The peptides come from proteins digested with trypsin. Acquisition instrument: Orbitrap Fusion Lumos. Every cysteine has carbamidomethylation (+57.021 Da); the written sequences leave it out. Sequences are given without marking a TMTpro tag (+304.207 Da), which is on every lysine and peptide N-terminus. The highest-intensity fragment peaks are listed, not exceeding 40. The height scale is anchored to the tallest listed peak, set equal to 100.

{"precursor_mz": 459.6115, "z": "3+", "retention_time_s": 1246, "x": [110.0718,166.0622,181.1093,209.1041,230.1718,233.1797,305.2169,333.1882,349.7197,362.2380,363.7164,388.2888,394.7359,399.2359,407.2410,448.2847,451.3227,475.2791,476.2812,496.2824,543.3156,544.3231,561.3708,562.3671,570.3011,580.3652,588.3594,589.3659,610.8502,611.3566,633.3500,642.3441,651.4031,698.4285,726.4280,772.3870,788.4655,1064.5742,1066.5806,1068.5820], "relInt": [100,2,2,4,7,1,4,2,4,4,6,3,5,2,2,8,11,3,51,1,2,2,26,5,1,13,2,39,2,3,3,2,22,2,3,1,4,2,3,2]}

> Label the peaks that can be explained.
451.3227: y1+ +K
580.3652: y2+ +E
651.4031: y3+ +A
788.4655: y4+ +H
394.7359: y4++
362.2380: b1+ +G
476.2812: b2+ +N
589.3659: b3+ +I
726.4280: b4+ +H
363.7164: b4++
399.2359: b5++ +A
448.2847: a2+
561.3708: a3+
698.4285: a4+
181.1093: int HA-CO
209.1041: int HA
110.0718: immonium H
305.2169: whole tag

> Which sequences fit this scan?
GNIHAEK
Est. probability: 99%
Other candidates: none close